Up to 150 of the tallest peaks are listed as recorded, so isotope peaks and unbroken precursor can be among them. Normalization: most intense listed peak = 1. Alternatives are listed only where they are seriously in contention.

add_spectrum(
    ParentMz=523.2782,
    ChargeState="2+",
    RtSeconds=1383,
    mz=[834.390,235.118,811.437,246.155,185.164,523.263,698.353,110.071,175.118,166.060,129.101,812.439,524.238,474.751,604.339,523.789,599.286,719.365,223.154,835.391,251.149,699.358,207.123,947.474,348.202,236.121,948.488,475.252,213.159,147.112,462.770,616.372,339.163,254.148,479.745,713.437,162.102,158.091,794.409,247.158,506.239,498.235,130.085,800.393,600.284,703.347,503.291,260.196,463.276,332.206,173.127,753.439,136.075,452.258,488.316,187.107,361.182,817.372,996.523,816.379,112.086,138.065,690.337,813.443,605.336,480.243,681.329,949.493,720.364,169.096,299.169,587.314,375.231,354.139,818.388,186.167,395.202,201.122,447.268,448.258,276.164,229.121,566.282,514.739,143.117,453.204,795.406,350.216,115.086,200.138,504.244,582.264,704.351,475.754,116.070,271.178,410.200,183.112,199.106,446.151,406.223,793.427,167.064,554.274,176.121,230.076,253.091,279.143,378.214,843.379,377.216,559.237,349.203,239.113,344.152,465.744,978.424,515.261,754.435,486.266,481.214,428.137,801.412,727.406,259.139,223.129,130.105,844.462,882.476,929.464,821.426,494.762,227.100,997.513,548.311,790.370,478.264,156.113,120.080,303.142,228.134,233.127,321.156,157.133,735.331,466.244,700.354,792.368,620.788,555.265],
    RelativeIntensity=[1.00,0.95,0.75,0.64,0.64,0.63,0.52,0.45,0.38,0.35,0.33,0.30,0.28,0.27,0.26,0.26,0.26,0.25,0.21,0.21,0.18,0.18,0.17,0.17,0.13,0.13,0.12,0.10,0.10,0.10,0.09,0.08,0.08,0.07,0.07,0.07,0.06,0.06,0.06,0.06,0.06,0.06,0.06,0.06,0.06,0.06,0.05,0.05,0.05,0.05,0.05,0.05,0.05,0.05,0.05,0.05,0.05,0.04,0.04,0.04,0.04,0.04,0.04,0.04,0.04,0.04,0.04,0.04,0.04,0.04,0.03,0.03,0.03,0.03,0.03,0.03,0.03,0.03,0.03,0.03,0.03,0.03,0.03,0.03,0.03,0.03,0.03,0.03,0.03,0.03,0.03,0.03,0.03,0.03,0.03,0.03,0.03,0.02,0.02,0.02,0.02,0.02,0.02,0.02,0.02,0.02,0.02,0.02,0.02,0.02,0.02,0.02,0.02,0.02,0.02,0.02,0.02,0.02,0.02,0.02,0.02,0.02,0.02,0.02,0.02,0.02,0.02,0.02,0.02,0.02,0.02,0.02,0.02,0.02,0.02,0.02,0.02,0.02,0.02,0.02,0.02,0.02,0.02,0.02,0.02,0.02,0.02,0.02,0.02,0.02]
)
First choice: PHLVTHDAR, 99%
Modified residues: none | Elemental formula: C45H72N16O13 | Theoretical neutral mass: 1044.5465 Da | Precursor mass error: -4.4 ppm | Intensity explained: 52% | Precursor neutral mass: 1044.542 Da | Termini: one end was not made by the enzyme
What each peak is:
110.071: imm(H)
112.086: imm(R-NH3)
158.091: y1-NH3
173.127: int VT-CO
175.118: y1
176.121: y1+i
183.112: int VT-H2O
185.164: int LV-CO
186.167: int LV-CO+i
201.122: int VT
207.123: a2
213.159: int LV
223.154: int HL-CO
235.118: b2
236.121: b2+i
239.113: int TH
246.155: y2
247.158: y2+i
251.149: int HL
253.091: int HD
344.152: y3-NH3
348.202: b3
349.203: b3+i
350.216: int HLV
354.139: int THD
361.182: y3
406.223: y7(2+)
447.268: b4
453.204: int VTHD
465.744: y8-H2O(2+)
466.244: y8-H2O(2+)+i
474.751: y8(2+)
475.252: y8(2+)+i
475.754: y8(2+)+2i
481.214: y4-NH3
498.235: y4
548.311: b5
582.264: y5-NH3
599.286: y5
600.284: y5+i
681.329: y6-NH3
698.353: y6
699.358: y6+i
793.427: y7-H2O
794.409: y7-NH3
795.406: y7-NH3+i
800.393: b7
811.437: y7
812.439: y7+i
813.443: y7+2i

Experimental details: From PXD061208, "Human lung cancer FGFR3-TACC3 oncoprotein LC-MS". The specimen is from Homo sapiens. Conditions of this sample: strain: A549; material: cell lysate immunoprecipitate; extract: anti-FLAG immunoprecipitation. Digest: trypsin. The measurements used Orbitrap Exploris 480 as the mass spectrometer and HCD for fragmentation.